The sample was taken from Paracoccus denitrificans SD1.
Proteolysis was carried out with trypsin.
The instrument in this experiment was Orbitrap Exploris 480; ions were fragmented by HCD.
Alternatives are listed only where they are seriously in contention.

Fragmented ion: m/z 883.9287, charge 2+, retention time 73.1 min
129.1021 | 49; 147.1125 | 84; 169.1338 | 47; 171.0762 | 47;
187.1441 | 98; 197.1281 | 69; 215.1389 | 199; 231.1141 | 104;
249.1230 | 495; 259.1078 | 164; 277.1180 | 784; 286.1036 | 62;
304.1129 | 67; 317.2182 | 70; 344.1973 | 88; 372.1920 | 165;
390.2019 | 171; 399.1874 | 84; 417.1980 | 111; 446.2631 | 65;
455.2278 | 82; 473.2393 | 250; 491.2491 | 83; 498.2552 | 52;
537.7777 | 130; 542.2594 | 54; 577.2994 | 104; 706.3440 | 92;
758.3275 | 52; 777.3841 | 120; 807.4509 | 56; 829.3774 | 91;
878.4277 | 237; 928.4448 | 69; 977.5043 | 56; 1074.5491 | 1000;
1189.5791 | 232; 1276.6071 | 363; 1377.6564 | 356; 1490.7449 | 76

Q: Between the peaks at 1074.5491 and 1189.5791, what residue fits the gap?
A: Spacing 115.0300 -> aspartate (D), residue mass 115.0269.

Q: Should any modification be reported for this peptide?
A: Negative.

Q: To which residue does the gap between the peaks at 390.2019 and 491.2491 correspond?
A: That is a gap of 101.0472, so it matches threonine (T) (residue mass 101.0477).

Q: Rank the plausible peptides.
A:
- EFLTSDPVTAEMEAVK	secure, 99%

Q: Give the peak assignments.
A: 1074.5491 [y10], 277.1180 [b2], 249.1230 [a2], 1276.6071 [y12], 1377.6564 [y13], 473.2393 [b4-H2O], 878.4277 [y8], 1189.5791 [y11], 215.1389 [int(LT)], 390.2019 [b3], 372.1920 [b3-H2O], 259.1078 [b2-H2O], 537.7777 [y10(2+)], 777.3841 [y7], 417.1980 [int(LTSD)], 577.2994 [y5], 187.1441 [int(LT-CO)], 706.3440 [y6], 399.1874 [int(SDPV)], 147.1125 [y1], 491.2491 [b4], 1490.7449 [y14], 317.2182 [y3], 197.1281 [int(PV)], 304.1129 [int(TSD)], 446.2631 [y4], 286.1036 [int(TSD-H2O)], 977.5043 [y9], 498.2552 [int(PVTAE)], 129.1021 [y1-H2O], 169.1338 [int(PV-CO)]

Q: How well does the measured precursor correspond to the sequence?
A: The m/z should be 883.9295 in theory, so the error is -0.9 ppm.

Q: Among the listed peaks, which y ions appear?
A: y1, y3, y4, y5, y6, y7, y8, y9, y10, y11, y12, y13 and y14.